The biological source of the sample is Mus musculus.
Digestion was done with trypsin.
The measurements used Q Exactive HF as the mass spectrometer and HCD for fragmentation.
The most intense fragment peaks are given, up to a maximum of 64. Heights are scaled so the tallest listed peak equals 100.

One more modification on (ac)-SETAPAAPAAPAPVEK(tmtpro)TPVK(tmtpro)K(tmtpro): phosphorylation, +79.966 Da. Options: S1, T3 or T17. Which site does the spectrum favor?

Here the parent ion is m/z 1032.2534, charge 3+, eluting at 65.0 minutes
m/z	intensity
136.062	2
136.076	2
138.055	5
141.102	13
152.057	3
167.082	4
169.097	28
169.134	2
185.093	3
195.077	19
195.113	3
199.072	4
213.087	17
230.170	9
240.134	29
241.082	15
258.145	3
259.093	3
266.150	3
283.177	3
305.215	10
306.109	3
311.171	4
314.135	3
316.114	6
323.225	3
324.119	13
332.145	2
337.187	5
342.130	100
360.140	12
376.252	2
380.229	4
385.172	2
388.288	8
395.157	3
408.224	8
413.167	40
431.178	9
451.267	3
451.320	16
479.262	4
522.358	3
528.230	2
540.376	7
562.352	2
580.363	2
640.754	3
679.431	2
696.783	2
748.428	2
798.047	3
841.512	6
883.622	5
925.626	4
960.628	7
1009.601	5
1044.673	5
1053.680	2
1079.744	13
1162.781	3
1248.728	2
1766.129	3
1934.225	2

Localization to T17 is in line with b3 at 360.140, b4 at 431.178 and b5 at 528.230; localization to T3 is not. T17 accounts for b2 at 259.093, b3 at 360.140 and b4 at 431.178, which S1 cannot do. So it is T17: (ac)-SETAPAAPAAPAPVEK(tmtpro)T(ph)PVK(tmtpro)K(tmtpro).

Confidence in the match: 0.99
Fragment assignments: 451.32 is y1, 883.62 is y2, 1079.74 is y4, 540.38 is y4²⁺, 259.09 is b2, 360.14 is b3, 431.18 is b4, 528.23 is b5, 1162.78 is y5-H3PO4, 798.05 is y6-H3PO4²⁺, 960.63 is y9-H3PO4²⁺, 1044.67 is y11-H3PO4²⁺, 241.08 is b2-H2O, 342.13 is b3-H2O, 413.17 is b4-H2O, 332.15 is a3, 141.10 is int(AP-CO), 169.10 is int(AP), 240.13 is int(APA), 266.15 is int(PAP), 311.17 is int(APAA), 337.19 is int(PAAP), 408.22 is int(PAAPA), 479.26 is int(PAAPAA), 562.35 is int(EK(tmtpro)), 305.22 is intact tag